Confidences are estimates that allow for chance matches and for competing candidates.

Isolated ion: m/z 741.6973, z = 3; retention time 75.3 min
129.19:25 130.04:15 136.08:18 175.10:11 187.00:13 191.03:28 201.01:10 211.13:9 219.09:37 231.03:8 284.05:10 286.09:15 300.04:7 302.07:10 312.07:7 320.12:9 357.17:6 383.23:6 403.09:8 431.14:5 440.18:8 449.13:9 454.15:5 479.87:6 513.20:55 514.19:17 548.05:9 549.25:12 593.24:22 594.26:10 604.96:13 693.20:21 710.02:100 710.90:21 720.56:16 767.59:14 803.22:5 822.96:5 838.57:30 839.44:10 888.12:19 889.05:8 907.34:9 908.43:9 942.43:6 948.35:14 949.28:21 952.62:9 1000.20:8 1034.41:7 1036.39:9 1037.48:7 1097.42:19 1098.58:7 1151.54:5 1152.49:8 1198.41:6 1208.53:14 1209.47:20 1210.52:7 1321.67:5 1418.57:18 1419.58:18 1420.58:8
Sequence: M(+15.99)ATEVAADPLGDEWKGYVVR (high, 99%)
Formula: C98H151N25O32S; Calculated monoisotopic mass: 2222.0678 Da; Protein match: Small ribosomal subunit protein eS6 (rps6, P39017); Location: 32-51; Precursor neutral mass: 2222.070 Da; Order not shown by the fragments: M1-A2, W14-K15, G16-Y17
Matched peaks:
136.08,imm(Y)
175.10,y1
187.00,y3 2+
191.03,a2
201.01,b2-H2O
219.09,b2
302.07,b3-H2O
320.12,b3
431.14,b4-H2O
449.13,b4
454.15,y7 2+
548.05,b5
593.24,y5
604.96,y10 2+
710.02,y12 2+
767.59,y13 2+
803.22,y14 2+
838.57,y15 2+
888.12,y16 2+
907.34,y7
952.62,y17 2+
1036.39,y8
1037.48,y8 13C
1151.54,y9
1208.53,y10
1321.67,y11
1418.57,y12
1419.58,y12 13C

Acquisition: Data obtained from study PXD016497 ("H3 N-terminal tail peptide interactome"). Derived from Xenopus laevis. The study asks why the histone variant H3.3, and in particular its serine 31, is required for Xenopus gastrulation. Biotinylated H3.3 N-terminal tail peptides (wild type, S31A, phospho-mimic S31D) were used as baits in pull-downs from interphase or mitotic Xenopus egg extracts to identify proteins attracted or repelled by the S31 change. Peptides were produced with trypsin as the protease. Data were collected with HCD fragmentation on Orbitrap Fusion. Fragments were measured at unit resolution, so match them within 0.5 m/z.